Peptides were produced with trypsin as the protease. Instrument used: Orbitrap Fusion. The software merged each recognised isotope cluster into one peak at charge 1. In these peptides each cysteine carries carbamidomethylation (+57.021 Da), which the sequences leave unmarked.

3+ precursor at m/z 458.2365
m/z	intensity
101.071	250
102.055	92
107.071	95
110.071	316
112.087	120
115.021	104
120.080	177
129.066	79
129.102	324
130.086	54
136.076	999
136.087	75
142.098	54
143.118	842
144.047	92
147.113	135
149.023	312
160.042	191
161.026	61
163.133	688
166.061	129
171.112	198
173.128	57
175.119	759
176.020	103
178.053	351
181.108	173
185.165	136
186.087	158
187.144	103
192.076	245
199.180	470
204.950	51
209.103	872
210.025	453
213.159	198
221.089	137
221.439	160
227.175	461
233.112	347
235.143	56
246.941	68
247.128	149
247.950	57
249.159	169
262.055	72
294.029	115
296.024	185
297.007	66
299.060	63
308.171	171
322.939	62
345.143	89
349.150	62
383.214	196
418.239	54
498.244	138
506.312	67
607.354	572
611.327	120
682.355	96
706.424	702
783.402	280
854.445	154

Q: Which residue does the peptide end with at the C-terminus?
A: Arginine (R)

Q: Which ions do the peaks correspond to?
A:
101.071 immonium Q
110.071 immonium H
112.087 immonium R-NH3
136.076 immonium Y
143.118 a2
171.112 b2
175.119 y1
349.150 internal YGQ
383.214 y3
498.244 y4
611.327 y5
682.355 y6
783.402 y7
854.445 y8

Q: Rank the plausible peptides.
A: AVYGQATALDAHR
P(correct): 0.99

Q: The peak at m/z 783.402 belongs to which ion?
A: That's y7 at m/z 783.402, in other words the last 7 residues (TALDAHR), charge 1+.

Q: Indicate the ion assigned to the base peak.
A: You are looking at immonium Y at m/z 136.076, which corresponds to the immonium ion of tyrosine.

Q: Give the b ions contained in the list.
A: b2.

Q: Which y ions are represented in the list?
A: y1, y3, y4, y5, y6, y7 and y8.